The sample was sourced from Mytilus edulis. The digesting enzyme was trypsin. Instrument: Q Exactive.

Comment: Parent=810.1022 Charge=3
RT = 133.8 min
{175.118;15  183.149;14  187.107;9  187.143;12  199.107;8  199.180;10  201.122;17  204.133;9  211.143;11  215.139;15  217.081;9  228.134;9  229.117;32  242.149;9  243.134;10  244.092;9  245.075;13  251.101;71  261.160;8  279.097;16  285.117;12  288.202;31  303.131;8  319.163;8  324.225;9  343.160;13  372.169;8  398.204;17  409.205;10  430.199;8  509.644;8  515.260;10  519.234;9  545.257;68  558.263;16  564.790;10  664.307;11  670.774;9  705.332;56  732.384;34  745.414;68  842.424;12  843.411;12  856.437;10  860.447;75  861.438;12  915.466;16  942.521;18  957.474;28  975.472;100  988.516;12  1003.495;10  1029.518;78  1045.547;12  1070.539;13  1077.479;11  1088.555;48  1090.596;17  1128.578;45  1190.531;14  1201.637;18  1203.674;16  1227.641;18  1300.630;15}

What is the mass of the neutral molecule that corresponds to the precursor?
Taking the proton mass 1.00728 off the m/z and then multiplying by 3 gives 2427.285 Da.

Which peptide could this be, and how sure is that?
SVYAHFPINVVLLDN(deam)GTAVEIR 0.99

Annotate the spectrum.
975.472 -> y9; 1029.518 -> b9; 860.447 -> y8; 745.414 -> y7; 705.332 -> b6; 1088.555 -> y10; 1128.578 -> b10; 229.117 -> int LD; 288.202 -> y2; 1201.637 -> y11; 1227.641 -> b11; 201.122 -> int LD-CO; 915.466 -> b8; 558.263 -> b5; 215.139 -> int EI-CO; 175.118 -> y1; 183.149 -> int PI-CO; 1070.539 -> y10-H2O; 843.411 -> y8-NH3; 842.424 -> y8-H2O; 211.143 -> int PI; 515.260 -> b9++; 243.134 -> int EI; 564.790 -> b10++; 519.234 -> int YAHF; 228.134 -> int IN; 187.107 -> b2

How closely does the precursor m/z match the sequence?
The calculated m/z is 810.1005, so the error is +2.0 ppm.

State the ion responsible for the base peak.
m/z 975.472 is due to y9, that is, the last 9 residues (DNGTAVEIR), charge 1+.

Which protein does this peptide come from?
Large ribosomal subunit protein uL6 (MEDL_39267, A0A8S3T6V3), residues 132 to 153.

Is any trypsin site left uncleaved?
Missed sites: 0.